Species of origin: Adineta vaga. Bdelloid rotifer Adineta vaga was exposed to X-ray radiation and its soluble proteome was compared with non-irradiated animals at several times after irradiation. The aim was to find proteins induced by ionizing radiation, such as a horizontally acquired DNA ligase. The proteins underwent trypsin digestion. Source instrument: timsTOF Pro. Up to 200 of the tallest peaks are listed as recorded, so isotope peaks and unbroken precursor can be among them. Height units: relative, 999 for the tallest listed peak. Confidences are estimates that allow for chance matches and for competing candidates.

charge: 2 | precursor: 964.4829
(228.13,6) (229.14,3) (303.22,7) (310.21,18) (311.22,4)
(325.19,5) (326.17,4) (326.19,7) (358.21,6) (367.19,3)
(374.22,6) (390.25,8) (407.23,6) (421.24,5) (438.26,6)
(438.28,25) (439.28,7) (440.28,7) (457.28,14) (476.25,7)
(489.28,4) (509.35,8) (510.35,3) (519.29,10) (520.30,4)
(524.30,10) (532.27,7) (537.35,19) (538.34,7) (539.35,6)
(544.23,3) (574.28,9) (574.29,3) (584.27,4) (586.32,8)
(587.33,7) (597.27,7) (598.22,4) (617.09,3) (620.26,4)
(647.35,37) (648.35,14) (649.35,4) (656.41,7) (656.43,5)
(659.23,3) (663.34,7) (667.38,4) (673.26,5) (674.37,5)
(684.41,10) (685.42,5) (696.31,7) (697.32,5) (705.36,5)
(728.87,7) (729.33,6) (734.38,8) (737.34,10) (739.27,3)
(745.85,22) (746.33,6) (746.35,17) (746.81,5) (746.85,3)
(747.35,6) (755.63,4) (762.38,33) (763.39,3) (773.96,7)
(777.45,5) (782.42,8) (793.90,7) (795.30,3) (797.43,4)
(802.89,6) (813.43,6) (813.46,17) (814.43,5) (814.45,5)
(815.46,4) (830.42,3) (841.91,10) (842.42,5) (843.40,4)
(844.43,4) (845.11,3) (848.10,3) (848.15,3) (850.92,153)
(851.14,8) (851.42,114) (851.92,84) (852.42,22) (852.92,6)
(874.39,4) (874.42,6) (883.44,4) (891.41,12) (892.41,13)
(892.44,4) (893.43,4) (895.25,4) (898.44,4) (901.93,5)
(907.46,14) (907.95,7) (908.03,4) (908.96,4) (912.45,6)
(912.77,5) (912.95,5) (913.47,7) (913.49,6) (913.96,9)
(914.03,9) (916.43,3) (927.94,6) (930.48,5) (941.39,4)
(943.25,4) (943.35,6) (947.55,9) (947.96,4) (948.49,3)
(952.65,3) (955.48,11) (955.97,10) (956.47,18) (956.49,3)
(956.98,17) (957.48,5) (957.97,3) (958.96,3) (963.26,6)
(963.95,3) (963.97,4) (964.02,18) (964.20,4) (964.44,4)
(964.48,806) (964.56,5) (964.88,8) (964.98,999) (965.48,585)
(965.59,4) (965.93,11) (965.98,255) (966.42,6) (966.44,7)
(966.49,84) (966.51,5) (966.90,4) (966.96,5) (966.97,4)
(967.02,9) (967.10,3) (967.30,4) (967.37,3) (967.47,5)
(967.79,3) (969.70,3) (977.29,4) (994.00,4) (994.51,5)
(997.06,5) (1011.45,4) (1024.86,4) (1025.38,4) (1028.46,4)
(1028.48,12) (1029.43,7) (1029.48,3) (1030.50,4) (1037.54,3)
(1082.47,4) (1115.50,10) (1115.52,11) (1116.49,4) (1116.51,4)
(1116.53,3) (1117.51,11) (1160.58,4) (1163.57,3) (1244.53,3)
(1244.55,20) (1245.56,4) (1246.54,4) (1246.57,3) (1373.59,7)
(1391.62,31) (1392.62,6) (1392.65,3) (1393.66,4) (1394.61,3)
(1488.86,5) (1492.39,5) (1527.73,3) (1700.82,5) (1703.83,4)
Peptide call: NLPLVFESHEDQESKR, 99%
PTMs: none; Elemental formula: C83H130N24O29; Theoretical neutral mass: 1926.9436 Da; Error: +4.0 ppm; Observed mass: 1926.951 Da; Stretches of unproven order: S14-R16
Peak labels: y3 (390.25), y4 (519.29), y5 (647.35), y6 (762.38), y7 (891.41), y8 (1028.48), y9 (1115.50), y10 (1244.55), y11 (1391.62), y11(2+) (696.31), y12(2+) (745.85), y14 (1700.82), y14(2+) (850.92), y15(2+) (907.46), b2 (228.13), b3 (325.19), b4 (438.28), b5 (537.35), b6 (684.41), b7 (813.46), b9 (1037.54), y7-17 (874.39), y8-17 (1011.45), y11-18 (1373.59), y12-17(2+) (737.34), y14-18(2+) (841.91), y15-18(2+) (898.44), b4-17 (421.24), b6-17 (667.38), b8-17 (883.44), b12-17 (1392.65), a5 (509.35), a6 (656.41), precursor-18(2+) (955.48), precursor(2+) (964.48), PLV internal (310.21), PLVF internal (457.28), PLVFE internal (586.32), PLV internal+i (311.22), b4+i (439.28), y4+i (520.30), PLVFE internal+i (587.33), y5+i (648.35), y5+2i (649.35), b6+i (685.42), y12(2+)+i (746.35), y12(2+)+2i (746.85), y12(2+)+3i (747.35), y6+i (763.39), y14(2+)+i (851.42), y14(2+)+2i (851.92), y14(2+)+3i (852.42), y7+i (892.41), precursor-18(2+)+i (955.97), precursor(2+)+i (964.98), precursor(2+)+2i (965.48), precursor(2+)+3i (965.98), y8+i (1029.48), y10+i (1245.56), y10+2i (1246.57), y11+i (1392.62), b12-17+i (1393.66)